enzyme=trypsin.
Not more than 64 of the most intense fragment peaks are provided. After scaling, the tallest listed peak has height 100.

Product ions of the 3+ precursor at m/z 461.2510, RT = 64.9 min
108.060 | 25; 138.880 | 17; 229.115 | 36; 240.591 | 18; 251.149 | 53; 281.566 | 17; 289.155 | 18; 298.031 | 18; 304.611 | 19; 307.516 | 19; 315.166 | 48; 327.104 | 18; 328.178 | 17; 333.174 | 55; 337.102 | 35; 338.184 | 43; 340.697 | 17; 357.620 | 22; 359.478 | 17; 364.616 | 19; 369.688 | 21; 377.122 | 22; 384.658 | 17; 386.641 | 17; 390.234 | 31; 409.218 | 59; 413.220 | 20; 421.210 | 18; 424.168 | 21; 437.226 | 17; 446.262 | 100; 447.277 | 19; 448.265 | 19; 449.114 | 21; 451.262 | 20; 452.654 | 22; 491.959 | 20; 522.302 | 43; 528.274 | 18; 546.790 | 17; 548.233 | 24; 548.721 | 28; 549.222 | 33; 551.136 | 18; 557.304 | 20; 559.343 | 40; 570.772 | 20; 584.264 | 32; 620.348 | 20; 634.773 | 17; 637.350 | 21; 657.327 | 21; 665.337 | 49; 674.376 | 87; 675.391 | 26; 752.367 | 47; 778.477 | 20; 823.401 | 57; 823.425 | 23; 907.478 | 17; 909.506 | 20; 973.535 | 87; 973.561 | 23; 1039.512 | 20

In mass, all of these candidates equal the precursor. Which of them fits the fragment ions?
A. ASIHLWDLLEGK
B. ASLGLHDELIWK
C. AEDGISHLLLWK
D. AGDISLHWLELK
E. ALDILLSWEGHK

Selected: A, ASIHLWDLLEGK. Matched b and y ions by option: 8 for A, 1 for B, 1 for C, 0 for D and 0 for E.

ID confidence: 99%
Fragment ions: [(315.17, "y3-H2O"), (333.17, "y3"), (338.18, "internal SIH"), (409.22, "b4"), (437.23, "internal HLW"), (446.26, "y4"), (451.26, "internal SIHL"), (522.30, "b5"), (546.79, "y9-H2O++"), (559.34, "y5"), (674.38, "y6"), (823.40, "b7"), (973.54, "y8")]